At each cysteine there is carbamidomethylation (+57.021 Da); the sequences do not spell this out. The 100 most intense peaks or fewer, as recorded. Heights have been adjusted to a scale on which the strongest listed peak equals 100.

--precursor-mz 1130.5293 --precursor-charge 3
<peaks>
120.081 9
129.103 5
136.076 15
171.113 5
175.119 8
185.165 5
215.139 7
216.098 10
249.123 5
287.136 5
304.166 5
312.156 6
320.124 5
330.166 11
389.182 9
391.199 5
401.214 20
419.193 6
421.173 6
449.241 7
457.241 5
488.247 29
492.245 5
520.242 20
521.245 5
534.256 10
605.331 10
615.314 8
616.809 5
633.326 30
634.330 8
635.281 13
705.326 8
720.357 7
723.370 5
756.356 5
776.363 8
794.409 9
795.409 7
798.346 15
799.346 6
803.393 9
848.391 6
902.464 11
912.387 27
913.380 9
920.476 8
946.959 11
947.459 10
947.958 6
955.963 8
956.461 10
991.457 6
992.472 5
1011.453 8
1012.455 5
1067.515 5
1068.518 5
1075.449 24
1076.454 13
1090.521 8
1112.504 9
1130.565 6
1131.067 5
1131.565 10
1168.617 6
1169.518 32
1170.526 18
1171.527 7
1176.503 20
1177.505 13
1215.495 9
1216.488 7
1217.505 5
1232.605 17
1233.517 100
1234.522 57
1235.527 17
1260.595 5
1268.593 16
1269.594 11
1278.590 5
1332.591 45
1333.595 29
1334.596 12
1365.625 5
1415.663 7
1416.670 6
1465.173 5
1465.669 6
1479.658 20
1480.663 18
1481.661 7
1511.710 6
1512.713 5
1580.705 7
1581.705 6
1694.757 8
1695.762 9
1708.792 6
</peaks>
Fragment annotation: 175.119 y1 | 304.166 y2 | 401.214 y3 | 488.247 y4 | 635.281 y5 | 798.346 y6 | 912.387 y7 | 1075.449 y8 | 1176.503 y9 | 1233.517 y10 | 1332.591 y11 | 1479.658 y12 | 1580.705 y13 | 1694.757 y14 | 215.139 b2 | 330.166 b3 | 534.256 b5 | 633.326 b6 | 720.357 b7 | 920.476 b9 | 1067.515 b10 | 1511.710 b15 | 287.136 y2-NH3 | 848.391 y7-CH4SO | 1011.453 y8-CH4SO | 1112.504 y9-CH4SO | 1169.518 y10-CH4SO | 1215.495 y10-H2O | 1268.593 y11-CH4SO | 1415.663 y12-CH4SO | 312.156 b3-H2O | 615.314 b6-H2O | 803.393 b8-H2O | 902.464 b9-H2O | 1365.625 b13-H2O | 605.331 a6 | 171.113 internal GL | 216.098 internal TN | 249.123 internal TF | 320.124 internal DFG | 391.199 internal FGVS | 419.193 internal DFGV | 421.173 internal TDFG | 120.081 immonium F | 136.076 immonium Y | 634.330 b6 M+1 | 799.346 y6 M+1 | 913.380 y7 M+1 | 1012.455 y8-CH4SO M+1 | 1068.518 b10 M+1 | 1076.454 y8 M+1 | 1170.526 y10-CH4SO M+1 | 1171.527 y10-CH4SO M+2 | 1177.505 y9 M+1 | 1216.488 y10-H2O M+1 | 1217.505 y10-H2O M+2 | 1234.522 y10 M+1 | 1235.527 y10 M+2 | 1269.594 y11-CH4SO M+1 | 1333.595 y11 M+1 | 1334.596 y11 M+2 | 1416.670 y12-CH4SO M+1 | 1480.663 y12 M+1 | 1481.661 y12 M+2 | 1512.713 b15 M+1 | 1581.705 y13 M+1 | 1695.762 y14 M+1
Top hit: ITDFGVSTVM[Oxidation]TNTAGLANTFVGTYNYM[Oxidation]SPER
How sure: 99%
Mods: oxidation on M10 and oxidation on M27 | Chemical formula: C147H225N37O51S2 | Monoisotopic mass: 3388.5592 Da | Mass error: +2.0 ppm | Taxon: Arabidopsis thaliana | Order not fixed by the main ion series: I1-T2, F4-G5, T8-V9, T11-G15, L16-A17

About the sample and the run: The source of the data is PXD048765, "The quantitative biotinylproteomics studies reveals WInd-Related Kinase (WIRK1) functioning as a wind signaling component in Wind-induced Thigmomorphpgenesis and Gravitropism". organism=Arabidopsis thaliana. Recorded for this sample: material: aerial parts; treatment: wind 4 m/s for 5 min; genotype: MKK2-TurboID transgenic. Data were collected on Orbitrap Fusion Lumos.